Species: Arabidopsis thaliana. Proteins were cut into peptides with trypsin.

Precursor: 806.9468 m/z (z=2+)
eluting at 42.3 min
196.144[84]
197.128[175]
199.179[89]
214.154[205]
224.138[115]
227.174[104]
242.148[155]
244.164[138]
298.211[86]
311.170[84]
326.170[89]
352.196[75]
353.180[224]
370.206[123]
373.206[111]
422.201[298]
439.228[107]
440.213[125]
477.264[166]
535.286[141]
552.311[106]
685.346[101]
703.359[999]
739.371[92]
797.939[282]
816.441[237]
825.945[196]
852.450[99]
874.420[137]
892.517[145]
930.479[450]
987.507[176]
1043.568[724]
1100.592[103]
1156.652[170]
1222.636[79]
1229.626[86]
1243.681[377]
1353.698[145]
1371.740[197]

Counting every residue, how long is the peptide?
Number of residues: 14.

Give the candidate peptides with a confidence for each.
QLQSILNLPETQTK
Estimated probability: 99%

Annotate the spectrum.
199.179 → internal IL-CO
214.154 → a_2
224.138 → b_2-H2O
227.174 → internal IL
242.148 → b_2
352.196 → b_3-H2O
353.180 → b_3-NH3
370.206 → b_3
439.228 → b_4-H2O
440.213 → b_4-NH3
477.264 → y_4
552.311 → b_5-H2O
685.346 → y_6-H2O
703.359 → y_6
797.939 → p-H2O++
816.441 → y_7
892.517 → b_8-H2O
930.479 → y_8
1043.568 → y_9
1156.652 → y_10
1243.681 → y_11
1371.740 → y_12

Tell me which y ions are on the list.
y4, y6, y7, y8, y9, y10, y11 and y12.

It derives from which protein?
Alpha,alpha-trehalose-phosphate synthase [UDP-forming] 5 (TPS5, O23617), residues 310 to 323.

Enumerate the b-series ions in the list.
b2 and b3.